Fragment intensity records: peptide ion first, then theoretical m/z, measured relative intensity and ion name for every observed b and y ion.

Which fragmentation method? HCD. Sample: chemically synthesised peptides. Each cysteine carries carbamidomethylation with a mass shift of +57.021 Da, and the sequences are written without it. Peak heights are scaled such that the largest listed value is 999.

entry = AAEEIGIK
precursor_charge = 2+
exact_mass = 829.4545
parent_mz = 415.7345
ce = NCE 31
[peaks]
'688.388' '999' y6
'143.081' '607' b2
'317.218' '584' y3
'759.425' '477' y7
'430.302' '465' y4
'559.345' '400' y5
'147.113' '294' y1
'260.197' '125' y2
'272.124' '37' b3
'401.167' '19' b4
'380.216' '7' y7^2+

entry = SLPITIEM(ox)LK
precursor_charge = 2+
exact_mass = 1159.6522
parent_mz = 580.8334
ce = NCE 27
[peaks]
'480.775' '999' y8^2+
'750.407' '249' y6
'960.543' '123' y8
'201.123' '51' b2
'863.491' '42' y7
'649.359' '36' y5
'536.275' '27' y4
'298.176' '17' b3
'407.232' '9' y3
'147.113' '6' y1
'537.317' '5' y9^2+
'411.260' '4' b4
'432.249' '3' y7^2+
'260.197' '3' y2
'512.308' '2' b5
'375.707' '1' y6^2+
'325.183' '1' y5^2+
'901.470' '1' b8

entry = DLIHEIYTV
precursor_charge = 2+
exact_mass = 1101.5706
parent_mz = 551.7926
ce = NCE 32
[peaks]
'608.304' '999' b5
'721.388' '839' b6
'219.134' '496' y2
'884.451' '355' b7
'118.086' '307' y1
'479.261' '252' b4
'229.118' '112' b2
'110.071' '107' H immonium
'985.499' '54' b8

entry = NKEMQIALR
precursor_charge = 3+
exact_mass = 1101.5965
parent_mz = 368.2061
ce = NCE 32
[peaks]
'359.240' '999' y3
'175.119' '790' y1
'472.324' '402' y4
'288.203' '361' y2
'372.188' '225' b3
'243.145' '138' b2
'503.228' '112' b4
'600.383' '40' y5
'731.423' '38' y6
'631.287' '34' b5
'180.124' '17' y3^2+
'860.466' '17' y7
'236.666' '13' y4^2+